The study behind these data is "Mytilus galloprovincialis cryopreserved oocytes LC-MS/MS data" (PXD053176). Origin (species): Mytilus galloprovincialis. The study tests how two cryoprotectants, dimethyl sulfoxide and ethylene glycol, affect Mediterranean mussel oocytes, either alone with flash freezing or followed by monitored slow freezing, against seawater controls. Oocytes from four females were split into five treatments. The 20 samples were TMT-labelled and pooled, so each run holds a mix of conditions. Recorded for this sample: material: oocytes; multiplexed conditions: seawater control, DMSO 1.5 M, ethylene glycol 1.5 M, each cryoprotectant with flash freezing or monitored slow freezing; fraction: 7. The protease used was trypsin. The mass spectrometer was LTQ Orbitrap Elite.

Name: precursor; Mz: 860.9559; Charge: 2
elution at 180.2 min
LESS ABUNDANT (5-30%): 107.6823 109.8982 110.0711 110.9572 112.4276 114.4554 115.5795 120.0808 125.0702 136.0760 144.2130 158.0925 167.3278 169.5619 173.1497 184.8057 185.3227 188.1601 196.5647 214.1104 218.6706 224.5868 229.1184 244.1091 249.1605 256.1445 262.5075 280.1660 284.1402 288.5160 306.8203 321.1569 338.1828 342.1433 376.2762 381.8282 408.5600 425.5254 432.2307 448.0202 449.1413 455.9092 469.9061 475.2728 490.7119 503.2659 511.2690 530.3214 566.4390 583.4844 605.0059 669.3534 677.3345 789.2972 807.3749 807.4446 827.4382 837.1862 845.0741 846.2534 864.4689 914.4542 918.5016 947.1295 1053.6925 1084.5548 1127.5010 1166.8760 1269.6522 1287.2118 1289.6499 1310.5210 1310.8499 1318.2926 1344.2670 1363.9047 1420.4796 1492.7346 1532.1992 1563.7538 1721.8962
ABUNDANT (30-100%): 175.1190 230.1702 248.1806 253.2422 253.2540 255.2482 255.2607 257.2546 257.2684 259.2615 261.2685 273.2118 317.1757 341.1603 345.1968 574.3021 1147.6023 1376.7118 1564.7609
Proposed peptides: {"[TMT6plex]-N[Deamidated]SAAPWGLGWLYR": "near certain"}
Modified residues: a TMT 6/10/11-plex tag on the N-terminus and deamidation on N1
Neutral mass: 1719.897 Da
Order taken from the database: P5-W6, L8-G9, W10-L11
Fragment annotation:
175.1190 → y1
338.1828 → y2
807.4446 → y6
864.4689 → y7
1147.6023 → y9
1376.7118 → y12
345.1968 → b1
432.2307 → b2
503.2659 → b3
574.3021 → b4
914.4542 → b7
1084.5548 → b9
158.0925 → y1-NH3
321.1569 → y2-NH3
677.3345 → y5-NH3
475.2728 → a3
341.1603 → PWG internal
511.2690 → PWGLG internal
136.0760 → Y immonium
230.1702 → intact tag